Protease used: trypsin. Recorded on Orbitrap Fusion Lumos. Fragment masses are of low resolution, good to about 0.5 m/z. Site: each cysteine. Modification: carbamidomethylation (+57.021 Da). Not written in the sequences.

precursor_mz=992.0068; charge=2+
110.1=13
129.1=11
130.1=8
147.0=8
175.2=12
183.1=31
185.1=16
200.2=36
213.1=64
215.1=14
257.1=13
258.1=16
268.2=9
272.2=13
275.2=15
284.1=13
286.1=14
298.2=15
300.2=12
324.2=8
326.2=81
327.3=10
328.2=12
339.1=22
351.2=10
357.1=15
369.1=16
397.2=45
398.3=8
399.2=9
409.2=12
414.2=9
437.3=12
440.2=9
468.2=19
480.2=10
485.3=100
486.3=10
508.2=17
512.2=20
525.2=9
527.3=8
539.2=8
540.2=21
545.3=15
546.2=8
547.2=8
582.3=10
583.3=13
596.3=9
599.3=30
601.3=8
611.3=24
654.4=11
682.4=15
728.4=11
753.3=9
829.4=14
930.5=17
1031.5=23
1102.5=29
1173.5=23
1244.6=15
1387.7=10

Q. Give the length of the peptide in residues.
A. The peptide is 19 residues long.

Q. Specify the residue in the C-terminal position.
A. K, lysine.

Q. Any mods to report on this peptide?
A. Yes, the peptide is modified: methylation on E7.

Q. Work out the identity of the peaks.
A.
m/z 147.0: y1
m/z 275.2: y2
m/z 485.3: y4
m/z 599.3: y5
m/z 728.4: y6
m/z 829.4: y7
m/z 930.5: y8
m/z 1031.5: y9
m/z 1102.5: y10
m/z 1173.5: y11
m/z 1244.6: y12
m/z 1387.7: y13
m/z 200.2: b2
m/z 525.2: b5
m/z 596.3: b6
m/z 129.1: y1-H2O
m/z 257.1: y2-H2O
m/z 258.1: y2-NH3
m/z 468.2: y4-NH3
m/z 582.3: y5-NH3
m/z 183.1: b2-NH3
m/z 508.2: b5-NH3
m/z 486.3: y4 iso1

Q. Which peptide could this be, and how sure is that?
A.
1) AQPDLAE[Methyl]AAATTTENPLQK (prob. 90%)